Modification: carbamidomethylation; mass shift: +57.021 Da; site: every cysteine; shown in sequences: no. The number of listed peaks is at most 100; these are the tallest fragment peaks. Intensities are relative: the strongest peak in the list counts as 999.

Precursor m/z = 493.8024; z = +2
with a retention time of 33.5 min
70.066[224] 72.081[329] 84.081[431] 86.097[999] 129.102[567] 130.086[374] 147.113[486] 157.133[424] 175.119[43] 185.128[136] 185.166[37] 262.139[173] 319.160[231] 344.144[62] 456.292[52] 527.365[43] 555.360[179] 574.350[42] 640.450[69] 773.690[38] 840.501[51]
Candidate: RVLSVIGDK (prob. 99%)
Modified residues: none | Chemical formula: C43H79N13O13 | Monoisotopic mass: 985.5920 Da | Precursor error: -1.8 ppm | Bond coverage: 5 of 8 | Observed mass: 985.590 Da
Marked peaks: 147.113 -> y(1) | 262.139 -> y(2) | 319.160 -> y(3) | 456.292 -> b(4) | 555.360 -> b(5) | 129.102 -> y(1)-H2O | 130.086 -> y(1)-NH3 | 527.365 -> a(5) | 72.081 -> imm(V) | 84.081 -> imm(K-NH3) | 86.097 -> imm(L/I)

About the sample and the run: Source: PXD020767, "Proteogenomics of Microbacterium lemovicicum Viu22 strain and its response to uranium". The origin of the sample is Microbacterium sp. LEw-1055. Sample details: strain: Viu22. Digestion was done with trypsin. Measured on Q Exactive HF.